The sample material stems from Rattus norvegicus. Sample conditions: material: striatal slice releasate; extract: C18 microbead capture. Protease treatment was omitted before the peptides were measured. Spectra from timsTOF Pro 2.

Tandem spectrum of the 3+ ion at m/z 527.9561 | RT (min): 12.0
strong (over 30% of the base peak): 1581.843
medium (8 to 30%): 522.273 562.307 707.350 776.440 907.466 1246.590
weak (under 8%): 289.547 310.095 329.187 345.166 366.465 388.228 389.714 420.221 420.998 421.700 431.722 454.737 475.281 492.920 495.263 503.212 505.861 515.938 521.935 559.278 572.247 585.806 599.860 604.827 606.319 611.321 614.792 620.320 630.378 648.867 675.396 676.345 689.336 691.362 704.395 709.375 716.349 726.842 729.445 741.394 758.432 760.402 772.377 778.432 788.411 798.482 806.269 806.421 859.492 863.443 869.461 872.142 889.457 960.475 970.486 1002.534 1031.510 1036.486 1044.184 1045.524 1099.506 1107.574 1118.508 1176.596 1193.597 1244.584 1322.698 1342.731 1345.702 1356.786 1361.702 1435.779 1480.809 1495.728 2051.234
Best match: THRQPSVTISSKIQ
Estimated probability: 0.99
Mods: none; Molecular formula: C67H116N22O22; Theoretical neutral mass: 1580.8635 Da; Error: -10.7 ppm; Explained intensity: 57%; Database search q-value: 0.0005; Protein match: Neurofilament medium polypeptide (Nefm, P12839); Residues: 424-437
Interpreted peaks: 475.281 = y4, 522.273 = precursor-NH3+++, 562.307 = y5, 585.806 = y11-NH3++, 620.320 = b5, 675.396 = y6, 689.336 = b6-H2O, 707.350 = b6, 758.432 = y7-H2O, 776.440 = y7, 778.432 = a7, 788.411 = b7-H2O, 806.421 = b7, 889.457 = b8-H2O, 907.466 = b8, 1002.534 = b9-H2O, 1107.574 = b10, 1176.596 = b11-H2O, 1322.698 = b12, 1435.779 = b13, 1480.809 = y13, 1581.843 = precursor